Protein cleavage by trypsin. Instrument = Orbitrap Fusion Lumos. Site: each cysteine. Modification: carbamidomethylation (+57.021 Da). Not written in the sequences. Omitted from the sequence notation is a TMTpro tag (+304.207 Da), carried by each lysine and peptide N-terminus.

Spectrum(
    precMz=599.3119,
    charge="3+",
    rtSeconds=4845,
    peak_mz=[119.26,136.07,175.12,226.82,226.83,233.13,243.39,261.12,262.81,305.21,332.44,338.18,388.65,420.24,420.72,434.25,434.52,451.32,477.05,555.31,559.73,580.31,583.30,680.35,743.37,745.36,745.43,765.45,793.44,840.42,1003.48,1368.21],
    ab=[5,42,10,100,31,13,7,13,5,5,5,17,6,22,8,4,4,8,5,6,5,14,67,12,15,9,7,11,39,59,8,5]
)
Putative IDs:
* DYPLYPYLEYR [very high, 99%]
Modifications: only the fixed ones | Elemental formula: C81[13C]7H123N15[15N]2O23 | Precursor mass error: -0.8 ppm | Explained intensity: 64% | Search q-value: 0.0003 | Precursor neutral mass: 1794.914 Da | Order not fixed by the main ion series: L8-E9
Ions assigned:
- 175.12: y1
- 338.18: y2
- 580.31: y4
- 743.37: y5
- 840.42: y6
- 420.72: y6 2+
- 1003.48: y7
- 420.24: b1
- 583.30: b2
- 680.35: b3
- 793.44: b4
- 555.31: a2
- 765.45: a4
- 233.13: internal YP-CO
- 261.12: internal YP
- 136.07: immonium Y
- 305.21: cleaved tag